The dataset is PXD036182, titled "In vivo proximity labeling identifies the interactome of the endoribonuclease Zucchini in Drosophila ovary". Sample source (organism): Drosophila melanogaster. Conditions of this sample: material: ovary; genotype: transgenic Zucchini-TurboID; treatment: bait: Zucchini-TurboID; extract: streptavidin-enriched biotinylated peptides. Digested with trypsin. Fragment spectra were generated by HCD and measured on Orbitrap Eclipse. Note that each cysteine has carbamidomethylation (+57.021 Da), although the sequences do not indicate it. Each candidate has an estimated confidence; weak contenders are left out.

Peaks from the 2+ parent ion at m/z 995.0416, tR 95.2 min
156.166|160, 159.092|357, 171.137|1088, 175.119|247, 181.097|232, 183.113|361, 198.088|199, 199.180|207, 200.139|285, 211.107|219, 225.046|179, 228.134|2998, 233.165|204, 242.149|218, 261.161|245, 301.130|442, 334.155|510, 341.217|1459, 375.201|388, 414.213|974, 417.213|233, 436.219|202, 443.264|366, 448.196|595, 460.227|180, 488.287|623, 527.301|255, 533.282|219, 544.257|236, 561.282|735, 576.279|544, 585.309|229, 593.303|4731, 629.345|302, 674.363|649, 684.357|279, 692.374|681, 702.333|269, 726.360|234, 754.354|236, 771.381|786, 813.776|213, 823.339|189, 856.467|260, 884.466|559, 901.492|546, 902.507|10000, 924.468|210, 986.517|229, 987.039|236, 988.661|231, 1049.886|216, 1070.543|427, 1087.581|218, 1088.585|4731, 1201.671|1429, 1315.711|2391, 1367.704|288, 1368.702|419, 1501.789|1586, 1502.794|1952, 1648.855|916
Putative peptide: LNIFWNLWPLVPTYGR, probability 99%
PTMs: none | Error: +0.7 ppm | Explained intensity: 84% | Bond coverage: 10 of 15 | Protein: Protein purity of essence (poe, Q9VLT5) | Location: 3581-3596 | Species: Drosophila melanogaster | Measured neutral mass: 1988.069 Da
Ion assignments: imm. W 159.092, y1 175.119, a2 200.139, b2-NH3 211.107, b2 228.134, internal IF-CO 233.165, internal IF 261.161, internal WN 301.130, internal FW 334.155, b3 341.217, internal NIF 375.201, internal WNL 414.213, internal FWN 448.196, b4 488.287, internal NIFW 561.282, y5-NH3 576.279, y5 593.303, b5 674.363, y6 692.374, b6-NH3 771.381, b7-NH3 884.466, b7 901.492, y8 902.507, precursor-NH3++ 986.517, b8-NH3 1070.543, y9 1088.585, y10 1201.671, y11 1315.711, y12 1501.789, y12 isotope 1502.794, y13 1648.855